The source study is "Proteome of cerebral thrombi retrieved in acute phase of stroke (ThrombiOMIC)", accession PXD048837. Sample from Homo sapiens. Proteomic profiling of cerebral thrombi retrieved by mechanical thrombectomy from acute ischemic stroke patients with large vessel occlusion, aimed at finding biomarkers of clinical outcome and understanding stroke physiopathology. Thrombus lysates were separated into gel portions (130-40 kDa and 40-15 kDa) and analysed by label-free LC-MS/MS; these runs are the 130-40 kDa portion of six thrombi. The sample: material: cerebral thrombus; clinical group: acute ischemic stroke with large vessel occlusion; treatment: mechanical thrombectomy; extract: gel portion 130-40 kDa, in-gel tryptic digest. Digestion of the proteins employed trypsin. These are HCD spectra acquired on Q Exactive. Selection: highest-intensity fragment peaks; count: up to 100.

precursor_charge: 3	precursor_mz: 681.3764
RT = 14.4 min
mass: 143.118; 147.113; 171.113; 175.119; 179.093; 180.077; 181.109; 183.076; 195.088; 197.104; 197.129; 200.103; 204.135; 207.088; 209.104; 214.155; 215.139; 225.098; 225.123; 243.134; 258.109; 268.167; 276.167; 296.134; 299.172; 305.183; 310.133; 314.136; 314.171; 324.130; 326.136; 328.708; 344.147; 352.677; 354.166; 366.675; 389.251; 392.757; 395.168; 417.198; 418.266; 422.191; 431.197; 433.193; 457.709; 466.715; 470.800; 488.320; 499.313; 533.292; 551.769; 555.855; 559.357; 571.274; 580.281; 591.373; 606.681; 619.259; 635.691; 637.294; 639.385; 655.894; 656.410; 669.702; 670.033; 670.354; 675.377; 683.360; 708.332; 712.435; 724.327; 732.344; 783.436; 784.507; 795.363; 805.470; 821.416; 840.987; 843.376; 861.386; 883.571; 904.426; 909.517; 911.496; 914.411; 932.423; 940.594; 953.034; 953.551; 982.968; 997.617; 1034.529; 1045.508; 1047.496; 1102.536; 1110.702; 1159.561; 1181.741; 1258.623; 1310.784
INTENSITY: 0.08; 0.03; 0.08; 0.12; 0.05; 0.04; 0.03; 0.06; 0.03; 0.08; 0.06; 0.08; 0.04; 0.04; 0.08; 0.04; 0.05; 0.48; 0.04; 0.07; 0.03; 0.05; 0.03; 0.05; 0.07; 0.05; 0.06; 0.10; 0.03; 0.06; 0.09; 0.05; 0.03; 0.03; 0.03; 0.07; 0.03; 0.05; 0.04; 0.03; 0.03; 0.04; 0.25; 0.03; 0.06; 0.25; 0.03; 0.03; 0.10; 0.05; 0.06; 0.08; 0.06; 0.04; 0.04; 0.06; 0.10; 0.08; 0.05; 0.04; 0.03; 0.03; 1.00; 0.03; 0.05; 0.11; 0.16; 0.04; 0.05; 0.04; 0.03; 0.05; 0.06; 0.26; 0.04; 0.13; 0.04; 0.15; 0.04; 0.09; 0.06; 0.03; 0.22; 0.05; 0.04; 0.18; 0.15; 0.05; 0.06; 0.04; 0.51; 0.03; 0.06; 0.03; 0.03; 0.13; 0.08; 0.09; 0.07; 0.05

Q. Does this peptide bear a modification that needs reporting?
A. The answer is no.

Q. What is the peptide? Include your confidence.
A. HSHAGELEALGGVKPAVLTR
Certainty: 99%

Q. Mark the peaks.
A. 143.118 int. LG-28; 171.113 int. LG; 175.119 y1; 181.109 int. HA-28; 197.104 a2; 197.129 int. LT-18; 207.088 b2-18; 209.104 int. HA; 215.139 int. LT; 225.098 b2; 225.123 int. EL-18; 243.134 int. EL; 258.109 int. AGE; 268.167 int. PAV; 276.167 y2; 296.134 int. SHA; 299.172 int. ALGG; 310.133 b6^2+; 314.171 int. LEA; 328.708 y6^2+; 344.147 b3-18; 366.675 b7^2+; 389.251 y3; 392.757 y7^2+; 395.168 int. HAGE; 422.191 b8-18^2+; 431.197 b8^2+; 433.193 b4; 457.709 b9-18^2+; 466.715 b9^2+; 470.800 y9^2+; 488.320 y4; 499.313 y10^2+; 551.769 b11^2+; 555.855 y11^2+; 559.357 y5; 571.274 b12-18^2+; 580.281 b12^2+; 591.373 y12^2+; 606.681 y18^3+; 619.259 b6; 635.691 y19^3+; 639.385 y6-17; 655.894 y13^2+; 656.410 y6; 675.377 precursor-18^3+; 712.435 y14^2+; 732.344 b7; 784.507 y7; 805.470 y16^2+; 840.987 y17^2+; 843.376 b8-18; 861.386 b8; 883.571 y8; 904.426 a9; 909.517 y18^2+; 914.411 b9-18; 932.423 b9; 940.594 y9; 953.034 y19^2+; 997.617 y10; 1045.508 b10; 1102.536 b11; 1110.702 y11; 1159.561 b12; 1181.741 y12; 1258.623 b13; 1310.784 y13